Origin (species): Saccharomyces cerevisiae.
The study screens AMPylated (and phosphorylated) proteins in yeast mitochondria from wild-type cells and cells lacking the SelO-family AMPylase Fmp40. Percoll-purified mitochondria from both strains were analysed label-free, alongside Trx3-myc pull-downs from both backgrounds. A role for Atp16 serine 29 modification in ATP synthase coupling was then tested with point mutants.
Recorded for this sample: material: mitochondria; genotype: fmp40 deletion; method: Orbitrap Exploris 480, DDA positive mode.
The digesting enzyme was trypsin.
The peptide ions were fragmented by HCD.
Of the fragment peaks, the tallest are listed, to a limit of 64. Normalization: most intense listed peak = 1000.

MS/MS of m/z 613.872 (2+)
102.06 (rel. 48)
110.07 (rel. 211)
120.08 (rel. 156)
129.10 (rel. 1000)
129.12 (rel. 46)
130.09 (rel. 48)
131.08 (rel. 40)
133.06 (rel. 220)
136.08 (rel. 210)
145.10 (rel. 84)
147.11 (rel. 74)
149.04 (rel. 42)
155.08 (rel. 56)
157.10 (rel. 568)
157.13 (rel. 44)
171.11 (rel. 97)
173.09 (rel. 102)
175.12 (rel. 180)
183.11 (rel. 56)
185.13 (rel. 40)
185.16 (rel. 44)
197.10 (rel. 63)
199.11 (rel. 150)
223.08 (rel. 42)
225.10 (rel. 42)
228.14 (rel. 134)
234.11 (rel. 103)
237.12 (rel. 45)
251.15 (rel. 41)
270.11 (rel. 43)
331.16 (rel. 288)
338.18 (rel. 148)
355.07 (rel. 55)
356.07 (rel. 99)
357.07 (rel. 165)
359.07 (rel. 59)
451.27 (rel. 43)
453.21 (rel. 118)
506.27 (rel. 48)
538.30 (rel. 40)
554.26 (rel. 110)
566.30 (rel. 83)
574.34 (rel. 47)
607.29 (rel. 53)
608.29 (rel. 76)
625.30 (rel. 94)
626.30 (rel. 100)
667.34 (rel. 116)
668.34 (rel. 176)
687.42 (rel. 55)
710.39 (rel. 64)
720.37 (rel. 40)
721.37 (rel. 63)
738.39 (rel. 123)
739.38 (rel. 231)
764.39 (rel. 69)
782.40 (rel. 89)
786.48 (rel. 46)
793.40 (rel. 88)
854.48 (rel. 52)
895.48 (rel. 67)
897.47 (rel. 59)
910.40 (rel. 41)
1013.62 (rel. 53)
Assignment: GRLNVLSNVVR (90%)
Formula: C52H95N19O15 | Theoretical neutral mass: 1225.7255 Da | Share of listed intensity explained: 8% | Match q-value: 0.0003 | From protein: 2-oxoglutarate dehydrogenase, mitochondrial (KGD1, P20967) | Location: 307-317 | Protein's organism: Saccharomyces cerevisiae | Observed mass: 1225.729 Da | Residues whose order the peaks leave open: G1-R2, L3-N4, S7-N8
Peak labels: 175.12 = y1, 574.34 = y5, 687.42 = y6, 786.48 = y7, 1013.62 = y9, 854.48 = b8, 197.10 = b2-NH3, 129.12 = imm R